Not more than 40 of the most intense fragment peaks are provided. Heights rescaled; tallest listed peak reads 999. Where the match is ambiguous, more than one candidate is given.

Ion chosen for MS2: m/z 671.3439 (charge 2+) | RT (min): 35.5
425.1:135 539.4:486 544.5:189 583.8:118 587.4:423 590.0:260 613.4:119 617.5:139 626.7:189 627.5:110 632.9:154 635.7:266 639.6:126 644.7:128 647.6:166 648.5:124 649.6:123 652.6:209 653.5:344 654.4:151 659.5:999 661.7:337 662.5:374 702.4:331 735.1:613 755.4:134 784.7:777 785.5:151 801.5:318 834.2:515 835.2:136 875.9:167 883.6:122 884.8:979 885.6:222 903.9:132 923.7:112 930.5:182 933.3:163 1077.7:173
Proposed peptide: YTFEVDVRANK, 99%
PTMs: none
Calculated mass: 1340.6725 Da
Error: +0.6 ppm
Matched intensity: 25%
From protein: Large ribosomal subunit protein uL23 (rplW, P42924)
Residues: 26-36
Species: Bacillus subtilis
Precursor neutral mass: 1340.673 Da
Interpreted peaks: y9^2+ (539.4) | y5 (587.4) | y10^2+ (590.0) | precursor-H2O^2+ (662.5) | y6 (702.4) | b6 (755.4) | y7 (801.5) | y8 (930.5) | y9 (1077.7)

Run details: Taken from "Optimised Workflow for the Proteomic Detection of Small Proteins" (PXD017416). Sample source (organism): Bacillus subtilis subsp. subtilis str. 168. Conditions of this sample: strain: 168 trp+; material: cells (intracellular proteins); extract: Lys-C digest; method: LTQ Orbitrap Elite, CID. Ions fragmented via CID. Low-resolution MS/MS; allow 0.5 m/z on fragment masses.